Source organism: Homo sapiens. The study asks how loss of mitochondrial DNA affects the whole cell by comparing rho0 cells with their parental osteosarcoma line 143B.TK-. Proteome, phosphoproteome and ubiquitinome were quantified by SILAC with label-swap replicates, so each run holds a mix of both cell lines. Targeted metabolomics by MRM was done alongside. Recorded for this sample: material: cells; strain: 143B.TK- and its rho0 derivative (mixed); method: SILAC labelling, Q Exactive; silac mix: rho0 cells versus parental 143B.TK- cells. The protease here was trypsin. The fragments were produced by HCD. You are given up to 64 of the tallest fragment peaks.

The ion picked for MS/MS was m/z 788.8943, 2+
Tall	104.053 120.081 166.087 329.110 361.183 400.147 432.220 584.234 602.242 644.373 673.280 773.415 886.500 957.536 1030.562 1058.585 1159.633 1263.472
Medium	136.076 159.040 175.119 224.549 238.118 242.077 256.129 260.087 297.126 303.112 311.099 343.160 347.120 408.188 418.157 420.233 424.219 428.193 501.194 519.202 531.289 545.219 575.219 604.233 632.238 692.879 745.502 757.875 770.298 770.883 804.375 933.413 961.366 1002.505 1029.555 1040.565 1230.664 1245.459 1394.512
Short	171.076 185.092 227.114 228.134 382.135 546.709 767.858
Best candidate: (carb)-DTSATTALELVAGER 99%
Molecular formula: C64H109N19O27
Mass error: +0.0 ppm
Matched intensity: 59%
Protein: Structural maintenance of chromosomes protein 2 (SMC2, O95347)
Location: 534-548
Observed mass: 1575.774 Da
Fragment matches:
ion	m/z
y8	886.500
y10	1058.585
y11	1159.633
y7	773.415
b4-H2O	400.147
b3-H2O	329.110
y9	957.536
b7-H2O	673.280
y4	432.220
y3	361.183
y6	644.373
b6-H2O	602.242
y5	531.289
b5-H2O	501.194
b3	347.120
y1	175.119
b4	418.157
y12	1230.664
b5	519.202
b2	260.087
b2-H2O	242.077
b8	804.375
y10-H2O	1040.565
b1	159.040
b9	933.413
VAG internal	228.134